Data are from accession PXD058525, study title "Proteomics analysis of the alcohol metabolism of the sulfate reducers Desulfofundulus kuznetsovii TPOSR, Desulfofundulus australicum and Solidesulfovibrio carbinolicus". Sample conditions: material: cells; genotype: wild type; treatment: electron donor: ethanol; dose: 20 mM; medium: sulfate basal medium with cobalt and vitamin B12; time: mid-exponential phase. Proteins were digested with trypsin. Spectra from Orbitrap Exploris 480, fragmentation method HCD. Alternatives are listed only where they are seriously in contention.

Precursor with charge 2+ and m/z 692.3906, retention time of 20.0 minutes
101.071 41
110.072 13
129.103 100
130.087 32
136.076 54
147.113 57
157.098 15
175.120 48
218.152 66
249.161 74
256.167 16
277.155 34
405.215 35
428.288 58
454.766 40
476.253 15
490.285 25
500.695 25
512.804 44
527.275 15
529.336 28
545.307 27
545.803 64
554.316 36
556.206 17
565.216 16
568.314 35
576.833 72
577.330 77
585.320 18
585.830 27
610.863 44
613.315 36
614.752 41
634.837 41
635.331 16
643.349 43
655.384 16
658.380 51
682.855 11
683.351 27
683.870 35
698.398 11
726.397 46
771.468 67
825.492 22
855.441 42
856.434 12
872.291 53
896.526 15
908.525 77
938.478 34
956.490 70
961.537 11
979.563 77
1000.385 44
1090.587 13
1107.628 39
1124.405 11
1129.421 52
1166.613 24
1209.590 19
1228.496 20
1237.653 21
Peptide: YLQAHIETPLAK
Conf.: 99%
Could also be: none in contention
Modified residues: none
Formula: C64H102N16O18
Theoretical neutral mass: 1382.7558 Da
Explained intensity: 63%
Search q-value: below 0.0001
Protein: Chaperone protein ClpB (clpB, A0A4P6HKD8)
What each peak is: 101.071 Imm-Q, 110.072 Imm-H, 129.103 y1-H2O, 130.087 y1-NH3, 136.076 Imm-Y, 147.113 y1, 218.152 y2, 249.161 a2, 277.155 b2, 405.215 b3, 428.288 y4, 454.766 y8^2, 476.253 b4, 490.285 y9^2, 527.275 b9^2, 529.336 y5, 545.307 y10-H2O^2, 545.803 y10-NH3^2, 554.316 y10^2, 585.320 a5, 610.863 y11^2, 613.315 b5, 658.380 y6, 683.870 p-NH3^2, 698.398 a6, 726.397 b6, 771.468 y7, 855.441 b7, 908.525 y8, 938.478 b8-H2O, 956.490 b8, 979.563 y9, 1090.587 y10-NH3, 1107.628 y10, 1237.653 b11